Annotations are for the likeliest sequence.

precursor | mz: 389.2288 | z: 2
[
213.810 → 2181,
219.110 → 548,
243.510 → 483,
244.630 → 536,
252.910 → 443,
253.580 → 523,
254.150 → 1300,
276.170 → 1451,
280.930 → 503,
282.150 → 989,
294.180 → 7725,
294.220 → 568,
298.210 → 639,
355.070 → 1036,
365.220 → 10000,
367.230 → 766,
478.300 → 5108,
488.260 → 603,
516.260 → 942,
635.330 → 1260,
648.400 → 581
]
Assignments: 294.180 -> y2 +FK, 365.220 -> y3 +A, 478.300 -> y4 +L, 648.400 -> y6 +GL, 276.170 -> y2-H2O, 282.150 -> b3-H2O, 298.210 -> internal-LLA
Candidates:
#1 EGLLAFK 98%
Molecular formula: C37H60N8O10
Monoisotopic mass: 776.4432 Da
Matched intensity: 69%
Bond coverage: 4 of 6
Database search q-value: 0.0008
Protein: Methylglutaconyl-CoA hydratase, mitochondrial (Auh, F1LU71)
Position in protein: 299-305
Specificity: one end was not made by the enzyme
Stretches of unproven order: G2-L3, F6-K7

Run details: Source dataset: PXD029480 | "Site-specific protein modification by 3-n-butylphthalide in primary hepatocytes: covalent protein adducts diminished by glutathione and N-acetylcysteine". The sample comes from Rattus norvegicus. The peptides come from proteins digested with trypsin. MS instrument: Q Exactive HF-X.